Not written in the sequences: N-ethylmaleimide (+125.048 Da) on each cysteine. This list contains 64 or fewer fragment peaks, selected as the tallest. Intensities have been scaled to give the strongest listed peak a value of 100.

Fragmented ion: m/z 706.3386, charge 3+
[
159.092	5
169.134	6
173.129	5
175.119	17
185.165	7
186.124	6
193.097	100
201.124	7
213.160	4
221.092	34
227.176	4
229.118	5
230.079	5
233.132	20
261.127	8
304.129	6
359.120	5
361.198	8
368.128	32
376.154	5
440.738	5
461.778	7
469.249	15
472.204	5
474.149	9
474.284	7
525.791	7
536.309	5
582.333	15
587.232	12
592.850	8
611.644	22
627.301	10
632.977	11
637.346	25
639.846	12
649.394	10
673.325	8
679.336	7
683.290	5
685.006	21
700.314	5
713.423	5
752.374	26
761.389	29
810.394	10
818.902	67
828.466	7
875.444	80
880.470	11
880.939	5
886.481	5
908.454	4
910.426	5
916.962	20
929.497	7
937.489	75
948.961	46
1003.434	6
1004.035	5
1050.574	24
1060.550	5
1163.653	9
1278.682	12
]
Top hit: GYM(+15.99)LDNEDLIGKDYLWR (high)
Theoretical neutral mass: 2115.9935 Da
Intensity explained: 83%
Bond coverage: 14 of 16
Protein match: Probable ubiquitin carboxyl-terminal hydrolase FAF (faf, P55824)
Species: Drosophila melanogaster
Labelled peaks:
a2 193.097
y14 2+ 875.444
y7 937.489
y13 2+ 818.902
y15 2+ 948.961
b2 221.092
b3 368.128
y12 2+ 761.389
y5 752.374
y4 637.346
y8 1050.574
precursor-CH4SO 3+ 685.006
y15-CH4SO 2+ 916.962
internal M(+15.99)L-CO 233.132
y1 175.119
y9 2+ 582.333
y7 2+ 469.249
y10 2+ 639.846
y10 1278.682
y6 880.470
y15 3+ 632.977
y13-NH3 2+ 810.394
y9 1163.653
internal DNED 474.149
y2 361.198
internal M(+15.99)L 261.127
y3 474.284
y8 2+ 525.791
internal LD-CO 201.124
b3-CH4SO 304.129
internal GK 186.124
b9-CH4SO 1003.434
internal DN 230.079
internal M(+15.99)LD 376.154
imm. W 159.092
y6 2+ 440.738
internal LDNE 472.204
internal DNE 359.120
internal LD 229.118
internal LI 227.176

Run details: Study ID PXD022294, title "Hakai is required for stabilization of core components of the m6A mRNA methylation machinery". The analysed material came from Drosophila melanogaster. Proteins were subjected to digestion with trypsin. Recorded with HCD fragmentation (instrument: Q Exactive Plus).